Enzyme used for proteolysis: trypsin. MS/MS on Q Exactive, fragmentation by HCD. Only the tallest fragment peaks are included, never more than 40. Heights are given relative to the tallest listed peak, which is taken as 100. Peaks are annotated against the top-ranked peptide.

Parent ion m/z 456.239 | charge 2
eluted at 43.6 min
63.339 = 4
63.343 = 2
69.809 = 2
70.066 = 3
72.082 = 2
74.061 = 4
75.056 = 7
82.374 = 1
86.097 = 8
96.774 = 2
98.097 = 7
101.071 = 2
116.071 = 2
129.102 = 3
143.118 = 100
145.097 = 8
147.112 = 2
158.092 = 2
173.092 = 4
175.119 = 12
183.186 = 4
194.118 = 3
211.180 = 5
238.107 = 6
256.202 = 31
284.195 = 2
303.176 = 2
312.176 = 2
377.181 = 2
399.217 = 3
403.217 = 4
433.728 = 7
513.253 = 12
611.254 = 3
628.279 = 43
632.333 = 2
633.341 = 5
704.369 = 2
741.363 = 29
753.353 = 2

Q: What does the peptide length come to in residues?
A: It contains 7 residues.

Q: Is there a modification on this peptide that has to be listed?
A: Yes. What should be reported: carbamidomethylation on the N-terminus.

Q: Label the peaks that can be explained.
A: imm. L/I at 86.097; a1 at 143.118; y1-NH3 at 158.092; y1 at 175.119; a2 at 256.202; b2 at 284.195; y2 at 312.176; y4 at 513.253; y5-NH3 at 611.254; y5 at 628.279; y6 at 741.363

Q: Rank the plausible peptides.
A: [+57.0215]-ILDNSHR
Est. probability: 85%
Alternatives: other 15%

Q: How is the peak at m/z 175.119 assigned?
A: The peak at m/z 175.119 is assigned to y1, which represents the last residue (R), charge 1+.

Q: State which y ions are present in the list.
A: y1, y2, y4, y5 and y6.